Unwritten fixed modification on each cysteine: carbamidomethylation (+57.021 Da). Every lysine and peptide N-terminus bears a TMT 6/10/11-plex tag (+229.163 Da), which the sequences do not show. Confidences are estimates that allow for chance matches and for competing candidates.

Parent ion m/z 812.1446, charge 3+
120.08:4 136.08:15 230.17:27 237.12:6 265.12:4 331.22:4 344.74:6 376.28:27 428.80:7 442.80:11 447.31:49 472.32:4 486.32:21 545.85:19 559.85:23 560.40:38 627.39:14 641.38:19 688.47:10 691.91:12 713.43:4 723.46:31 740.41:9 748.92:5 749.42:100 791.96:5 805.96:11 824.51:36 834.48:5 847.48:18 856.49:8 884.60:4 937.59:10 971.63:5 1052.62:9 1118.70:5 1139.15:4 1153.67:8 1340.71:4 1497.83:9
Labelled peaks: 749.42: b9++; 447.31: y2+; 560.40: y3+; 824.51: y5+; 723.46: y4+; 230.17: intact tag; 376.28: y1+; 559.85: b6++; 486.32: b5++; 641.38: b7++; 847.48: b11-H2O++; 136.08: Imm-Y; 691.91: b8++; 805.96: b10++; 442.80: b4++; 688.47: b2+; 937.59: y6+; 1497.83: b9+; 740.41: b9-H2O++; 1052.62: y7+; 1153.67: y8+; 856.49: b11++; 344.74: b2++; 237.12: internal-YT-CO; 971.63: b5+; 1118.70: b6+; 120.08: Imm-F; 265.12: internal-YT; 884.60: b4+; 331.22: b1+
Best candidate: TKPVSFYTDITYLAK
Chance of being right: 0.99
PTMs: only the fixed ones
Molecular formula: C107[13C]12H187N20[15N]3O30
Mass error: -0.3 ppm
From protein: Alanine--glyoxylate aminotransferase (Agxt, O35423)
Species: Mus musculus
Order not shown by the fragments: P3-V4

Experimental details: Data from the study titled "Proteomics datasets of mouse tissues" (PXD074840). The analysed material came from Mus musculus. For digestion, trypsin was used. Spectra were acquired by HCD fragmentation; the instrument was Orbitrap Exploris 240.